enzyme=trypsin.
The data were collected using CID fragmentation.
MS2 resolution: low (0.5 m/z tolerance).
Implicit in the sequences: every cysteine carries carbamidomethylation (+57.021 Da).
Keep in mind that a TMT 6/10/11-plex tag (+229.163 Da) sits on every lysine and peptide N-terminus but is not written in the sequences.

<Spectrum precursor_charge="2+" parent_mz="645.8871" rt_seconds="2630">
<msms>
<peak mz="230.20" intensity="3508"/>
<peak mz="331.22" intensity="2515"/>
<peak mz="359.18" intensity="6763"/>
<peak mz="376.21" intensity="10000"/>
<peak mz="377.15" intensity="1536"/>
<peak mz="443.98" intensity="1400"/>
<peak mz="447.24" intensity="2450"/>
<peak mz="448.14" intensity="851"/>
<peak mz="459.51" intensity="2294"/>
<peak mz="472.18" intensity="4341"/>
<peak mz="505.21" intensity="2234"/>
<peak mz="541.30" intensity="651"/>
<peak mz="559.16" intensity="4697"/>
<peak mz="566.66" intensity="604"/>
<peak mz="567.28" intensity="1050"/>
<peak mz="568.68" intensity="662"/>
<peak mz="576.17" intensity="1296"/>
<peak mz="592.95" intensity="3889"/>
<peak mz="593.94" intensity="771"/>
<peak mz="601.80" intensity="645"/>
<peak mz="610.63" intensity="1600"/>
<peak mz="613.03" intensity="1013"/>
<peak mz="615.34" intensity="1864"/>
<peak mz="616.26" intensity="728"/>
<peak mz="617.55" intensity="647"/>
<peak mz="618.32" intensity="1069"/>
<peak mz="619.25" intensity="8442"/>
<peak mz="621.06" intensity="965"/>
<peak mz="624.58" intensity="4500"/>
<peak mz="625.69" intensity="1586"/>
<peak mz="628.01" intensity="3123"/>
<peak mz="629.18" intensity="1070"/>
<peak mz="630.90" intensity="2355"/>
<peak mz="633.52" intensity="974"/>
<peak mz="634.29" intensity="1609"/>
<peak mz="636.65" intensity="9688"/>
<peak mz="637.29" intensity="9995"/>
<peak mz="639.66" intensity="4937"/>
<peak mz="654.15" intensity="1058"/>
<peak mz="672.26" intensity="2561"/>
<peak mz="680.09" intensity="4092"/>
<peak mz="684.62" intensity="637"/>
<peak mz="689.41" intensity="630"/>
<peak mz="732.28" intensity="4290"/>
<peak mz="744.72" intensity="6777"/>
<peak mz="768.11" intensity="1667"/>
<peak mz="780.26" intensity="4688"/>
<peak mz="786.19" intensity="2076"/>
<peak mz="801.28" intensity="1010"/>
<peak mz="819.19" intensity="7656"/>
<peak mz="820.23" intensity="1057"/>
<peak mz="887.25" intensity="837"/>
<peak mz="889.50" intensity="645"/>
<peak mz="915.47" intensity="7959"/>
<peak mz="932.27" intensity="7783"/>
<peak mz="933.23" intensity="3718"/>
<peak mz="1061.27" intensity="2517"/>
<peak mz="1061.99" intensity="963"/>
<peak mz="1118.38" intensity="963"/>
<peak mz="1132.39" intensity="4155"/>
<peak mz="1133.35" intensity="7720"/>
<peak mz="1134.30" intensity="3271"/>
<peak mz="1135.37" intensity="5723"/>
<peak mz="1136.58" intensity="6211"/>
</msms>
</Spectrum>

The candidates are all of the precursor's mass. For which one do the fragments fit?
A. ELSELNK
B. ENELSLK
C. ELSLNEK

Answer: C, ELSLNEK. Matching the b and y ions to the spectrum gives 9 for A, 7 for B and 12 for C.

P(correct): 99%
Annotated peaks: 331.22 = a1; 359.18 = b1; 376.21 = y1; 377.15 = y1 isotope; 472.18 = b2; 505.21 = y2; 541.30 = b3-H2O; 559.16 = b3; 619.25 = y3; 636.65 = parent-H2O++; 654.15 = b4-H2O; 672.26 = b4; 732.28 = y4; 786.19 = b5; 801.28 = y5-H2O; 819.19 = y5; 820.23 = y5 isotope; 915.47 = b6; 932.27 = y6; 933.23 = y6 isotope